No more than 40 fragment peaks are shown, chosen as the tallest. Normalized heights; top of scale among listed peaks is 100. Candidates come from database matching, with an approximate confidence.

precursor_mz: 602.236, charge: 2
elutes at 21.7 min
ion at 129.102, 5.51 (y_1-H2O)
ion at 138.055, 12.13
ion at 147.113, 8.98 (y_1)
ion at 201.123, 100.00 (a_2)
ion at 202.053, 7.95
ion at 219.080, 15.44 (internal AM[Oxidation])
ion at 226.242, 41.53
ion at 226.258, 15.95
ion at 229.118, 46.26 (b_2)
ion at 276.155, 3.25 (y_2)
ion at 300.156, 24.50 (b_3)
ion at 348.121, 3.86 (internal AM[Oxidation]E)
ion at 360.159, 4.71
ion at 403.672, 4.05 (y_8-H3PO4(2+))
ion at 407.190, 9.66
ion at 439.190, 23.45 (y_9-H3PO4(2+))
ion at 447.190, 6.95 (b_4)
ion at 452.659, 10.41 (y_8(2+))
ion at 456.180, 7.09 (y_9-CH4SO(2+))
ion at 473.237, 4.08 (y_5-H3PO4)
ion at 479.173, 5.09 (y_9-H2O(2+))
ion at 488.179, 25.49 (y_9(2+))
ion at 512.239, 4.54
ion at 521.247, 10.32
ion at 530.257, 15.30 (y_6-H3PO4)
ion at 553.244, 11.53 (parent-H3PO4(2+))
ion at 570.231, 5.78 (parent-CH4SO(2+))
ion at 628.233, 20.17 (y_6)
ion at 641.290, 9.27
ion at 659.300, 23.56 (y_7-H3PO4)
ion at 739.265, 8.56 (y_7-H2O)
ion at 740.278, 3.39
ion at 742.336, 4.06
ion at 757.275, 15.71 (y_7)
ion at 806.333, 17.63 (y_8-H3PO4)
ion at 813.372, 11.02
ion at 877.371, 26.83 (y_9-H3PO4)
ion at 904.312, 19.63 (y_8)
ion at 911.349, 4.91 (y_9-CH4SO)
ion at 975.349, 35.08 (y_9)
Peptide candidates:
#1 DIAM[Oxidation]EGGS[Phospho]AEK, 99%
Chemical formula: C44H75N12O23PS; Theoretical neutral mass: 1202.4526 Da; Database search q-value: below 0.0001; Precursor neutral mass: 1202.457 Da; Order not fixed by the main ion series: D1-I2, G6-A9

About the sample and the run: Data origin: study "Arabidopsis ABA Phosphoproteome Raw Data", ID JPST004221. The biological material was derived from Arabidopsis thaliana. Conditions of this sample: strain: Col-0; genotype: wild type; material: shoot; treatment: abscisic acid (ABA); dose: 50 µM; time: 90 min; extract: phosphopeptide enrichment (HAMMOC). Digestion was done with trypsin. Instrument: Q Exactive (fragmentation by HCD).